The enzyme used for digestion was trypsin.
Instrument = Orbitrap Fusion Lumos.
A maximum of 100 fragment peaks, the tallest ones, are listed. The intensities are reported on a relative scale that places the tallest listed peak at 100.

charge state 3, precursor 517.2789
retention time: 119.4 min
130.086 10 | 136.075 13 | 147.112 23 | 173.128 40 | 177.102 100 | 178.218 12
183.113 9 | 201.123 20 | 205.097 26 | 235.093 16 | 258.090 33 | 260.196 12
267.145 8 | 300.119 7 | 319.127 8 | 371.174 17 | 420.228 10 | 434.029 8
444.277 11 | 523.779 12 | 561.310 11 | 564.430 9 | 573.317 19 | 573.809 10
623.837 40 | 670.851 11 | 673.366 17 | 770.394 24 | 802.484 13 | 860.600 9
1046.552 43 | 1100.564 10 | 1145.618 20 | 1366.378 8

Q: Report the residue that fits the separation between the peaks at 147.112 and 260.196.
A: The gap is 113.084, which matches leucine or isoleucine (L/I), residue mass 113.084.

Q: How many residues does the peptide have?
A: Peptide length = 13 residues.

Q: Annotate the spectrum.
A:
y1 +K	147.11
y2 +I	260.20
y6	802.48
y8 +DE	1046.55
y8^2+	523.78
y9 +V	1145.62
y9^2+	573.32
y10^2+ +T	623.84
y11^2+ +V	673.37
b2 +GF	205.10
y1-NH3	130.09
a2	177.10
internal VT-CO	173.13
internal VT-H2O	183.11
internal VT	201.12

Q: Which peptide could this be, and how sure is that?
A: GFVTVDELKDWIK 99%